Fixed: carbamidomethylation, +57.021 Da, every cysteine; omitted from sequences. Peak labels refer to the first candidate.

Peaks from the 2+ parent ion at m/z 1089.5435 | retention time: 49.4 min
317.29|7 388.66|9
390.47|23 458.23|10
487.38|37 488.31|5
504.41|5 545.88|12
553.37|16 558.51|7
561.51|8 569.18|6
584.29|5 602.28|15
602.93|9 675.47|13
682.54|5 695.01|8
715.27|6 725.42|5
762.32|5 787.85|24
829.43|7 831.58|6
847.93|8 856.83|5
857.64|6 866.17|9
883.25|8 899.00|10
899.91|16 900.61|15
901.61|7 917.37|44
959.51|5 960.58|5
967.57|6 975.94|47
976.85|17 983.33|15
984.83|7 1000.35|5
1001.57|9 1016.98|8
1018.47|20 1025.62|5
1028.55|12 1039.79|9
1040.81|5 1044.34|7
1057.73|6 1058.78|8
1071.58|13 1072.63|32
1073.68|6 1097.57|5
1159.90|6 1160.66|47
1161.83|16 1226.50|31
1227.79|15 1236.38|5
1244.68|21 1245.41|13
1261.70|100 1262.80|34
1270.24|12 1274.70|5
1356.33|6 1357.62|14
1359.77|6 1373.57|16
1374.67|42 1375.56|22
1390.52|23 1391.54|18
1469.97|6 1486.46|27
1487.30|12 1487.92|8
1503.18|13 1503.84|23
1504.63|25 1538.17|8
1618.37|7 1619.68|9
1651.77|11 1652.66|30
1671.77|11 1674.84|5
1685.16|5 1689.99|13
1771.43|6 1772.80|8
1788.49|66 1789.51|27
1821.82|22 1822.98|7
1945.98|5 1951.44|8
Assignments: 1261.70 [y11], 975.94 [y17++], 1160.66 [y10], 917.37 [y8 or b8], 1374.67 [y12], 1262.80 [y11 iso1], 1390.52 [b12], 1503.84 [b13], 1821.82 [y16], 1375.56 [y12 iso1], 1244.68 [b11-NH3 or y11-NH3], 1018.47 [b9], 1391.54 [b12 iso1], 1161.83 [y10 iso1], 1373.57 [b12-NH3], 1357.62 [y12-NH3], 1689.99 [b15], 675.47 [y6], 1651.77 [y14], 1671.77 [b15-H2O], 1001.57 [b9-NH3], 1822.98 [y16 iso1], 1000.35 [b9-H2O]
Best hit: NLEGLNYLTGWEIDAVNEK
ID confidence: 99%
Mods: none; Molecular formula: C97H148N24O33; Error: +3.8 ppm; Observed mass: 2177.072 Da; Residues whose order the peaks leave open: N1-L2, G4-L5, N6-Y7, G10-E12, D14-A15, V16-K19

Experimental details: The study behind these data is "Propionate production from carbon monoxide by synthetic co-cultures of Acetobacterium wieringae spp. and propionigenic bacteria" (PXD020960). The study's record names Acetobacterium wieringae and Anaerotignum neopropionicum DSM 3847. Sample details: strain: Acetobacterium wieringae strain JM + Anaerotignum neopropionicum DSM 3847; material: cell pellet; treatment: carbon monoxide with 20 mM acetate; medium: basal medium with 1 mM formate, 0.1 g/L yeast extract, 20 mM acetate, CO/N2/CO2 (50:30:20) headspace; time: day 15; extract: SDS lysate, in-gel trypsin digest; fraction: gel slice 2. The proteins were cleaved with trypsin. Recorded with CID fragmentation (instrument: LTQ Orbitrap). Fragment masses are of low resolution, good to about 0.5 m/z.